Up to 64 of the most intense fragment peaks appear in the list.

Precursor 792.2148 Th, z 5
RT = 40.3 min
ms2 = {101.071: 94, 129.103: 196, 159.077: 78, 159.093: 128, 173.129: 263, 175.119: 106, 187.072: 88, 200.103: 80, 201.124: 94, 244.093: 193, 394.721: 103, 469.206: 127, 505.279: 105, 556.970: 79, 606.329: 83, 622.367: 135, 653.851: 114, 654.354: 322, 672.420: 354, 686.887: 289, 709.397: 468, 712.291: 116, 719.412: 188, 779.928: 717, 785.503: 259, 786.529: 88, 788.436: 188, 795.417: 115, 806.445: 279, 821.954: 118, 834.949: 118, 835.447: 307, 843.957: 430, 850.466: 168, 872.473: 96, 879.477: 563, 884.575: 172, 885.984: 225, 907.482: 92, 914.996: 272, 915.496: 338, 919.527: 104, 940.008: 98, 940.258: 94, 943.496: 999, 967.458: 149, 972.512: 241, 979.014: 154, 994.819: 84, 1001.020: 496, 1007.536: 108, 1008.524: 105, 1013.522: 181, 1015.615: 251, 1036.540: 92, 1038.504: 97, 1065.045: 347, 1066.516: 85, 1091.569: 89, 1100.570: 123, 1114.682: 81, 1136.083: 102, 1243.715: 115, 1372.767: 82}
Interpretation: KYNVTLSLGDGLRPGAGADAGDAAQWEEVMVLGQLAKR (firm, 99%)
PTMs: none
Formula: C172H278N50O55S
Calculated monoisotopic mass: 3956.0214 Da
Error: +4.1 ppm
Matched intensity: 85%
Bonds covered: 25 of 37
From protein: Phosphomethylpyrimidine synthase (thiC, Q72C73)
Residues: 219-256
What each peak is:
101.071	imm(Q)
159.077	internal-AD-CO
159.093	imm(W)
173.129	internal-VT-CO
175.119	y1+
187.072	internal-AD
200.103	internal-AQ
201.124	internal-VT
244.093	internal-GAD
394.721	b7-H2O++
469.206	internal-PGAGAD
505.279	b4+
606.329	b5+
622.367	y11++
672.420	y6+
686.887	y12++
709.397	b13++
719.412	b6+
779.928	y13++
785.503	y7+
788.436	b7-H2O+
806.445	b7+
821.954	b16++
834.949	y14-H2O++
835.447	y14-NH3++
843.957	y14++
850.466	b17++
879.477	y15++
884.575	y8+
885.984	b18++
914.996	y16++
915.496	y16++ iso1
919.527	b8+
943.496	b19++
972.512	y17++
979.014	b20++
1001.020	y18++
1007.536	b21++
1013.522	y30+++
1015.615	y9+
1036.540	y19++
1065.045	b22++
1091.569	b10+
1100.570	b23++
1114.682	y10+
1136.083	b24++
1243.715	y11+
1372.767	y12+

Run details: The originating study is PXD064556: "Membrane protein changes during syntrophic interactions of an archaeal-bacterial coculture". Organisms in this study: Nitratidesulfovibrio vulgaris str. Hildenborough and Methanococcus maripaludis S2. Sample conditions: material: whole cells; medium: CCMA medium, anaerobic, 37 °C; time: stationary phase. The peptides come from proteins digested with trypsin. The instrument was Orbitrap Exploris 480, and the fragmentation method was HCD.